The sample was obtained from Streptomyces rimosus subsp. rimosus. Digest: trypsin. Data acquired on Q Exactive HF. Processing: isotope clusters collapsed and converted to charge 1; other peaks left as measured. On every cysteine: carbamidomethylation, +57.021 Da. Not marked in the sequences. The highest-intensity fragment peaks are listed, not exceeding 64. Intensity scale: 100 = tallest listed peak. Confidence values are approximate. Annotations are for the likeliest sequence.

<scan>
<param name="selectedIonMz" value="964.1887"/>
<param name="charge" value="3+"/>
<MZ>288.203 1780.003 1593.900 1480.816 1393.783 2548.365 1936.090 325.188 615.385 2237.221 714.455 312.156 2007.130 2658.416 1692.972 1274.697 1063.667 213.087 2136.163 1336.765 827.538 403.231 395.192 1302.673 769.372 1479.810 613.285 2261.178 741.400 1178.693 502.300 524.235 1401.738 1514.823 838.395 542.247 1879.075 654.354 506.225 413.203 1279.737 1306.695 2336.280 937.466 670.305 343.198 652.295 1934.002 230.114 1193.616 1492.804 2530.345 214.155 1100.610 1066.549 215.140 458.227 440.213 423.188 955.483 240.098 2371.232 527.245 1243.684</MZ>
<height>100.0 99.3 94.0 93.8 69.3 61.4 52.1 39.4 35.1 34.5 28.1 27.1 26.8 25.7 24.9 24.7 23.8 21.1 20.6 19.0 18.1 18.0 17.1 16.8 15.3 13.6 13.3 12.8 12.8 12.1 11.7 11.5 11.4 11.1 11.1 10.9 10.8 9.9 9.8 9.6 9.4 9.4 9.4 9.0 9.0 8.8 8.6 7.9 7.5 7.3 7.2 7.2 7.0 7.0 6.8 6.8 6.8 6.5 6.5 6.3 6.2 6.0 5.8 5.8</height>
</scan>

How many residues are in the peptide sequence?
The peptide has 28 residues.

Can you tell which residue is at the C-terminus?
R (arginine).

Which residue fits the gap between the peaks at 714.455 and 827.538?
That is a gap of 113.083, so it matches leucine or isoleucine (L/I) (residue mass 113.084).

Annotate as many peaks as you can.
213.087 (internal PD), 215.140 (b2), 230.114 (internal TQ), 288.203 (y2), 312.156 (internal PDV), 325.188 (b3-H2O), 343.198 (b3), 403.231 (y3), 413.203 (internal PDVT), 440.213 (internal QPDV), 502.300 (y4), 542.247 (internal PDVTE), 613.285 (internal PDVTEA), 615.385 (y5), 654.354 (b6), 714.455 (y6), 827.538 (y7), 937.466 (b9-H2O), 955.483 (b9), 1063.667 (y9), 1178.693 (y10), 1274.697 (y25++), 1279.737 (y11), 1336.765 (y12), 1393.783 (y13), 1480.816 (y14), 1593.900 (y15), 1692.972 (y16), 1780.003 (y17), 1879.075 (y18), 1936.090 (y19), 2007.130 (y20), 2136.163 (y21), 2237.221 (y22), 2336.280 (y23), 2530.345 (y25-H2O), 2548.365 (y25), 2658.416 (y26-H2O)

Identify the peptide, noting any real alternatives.
  LTQPDVTEAGVSVLSGGTDVHLVLVDLR 99%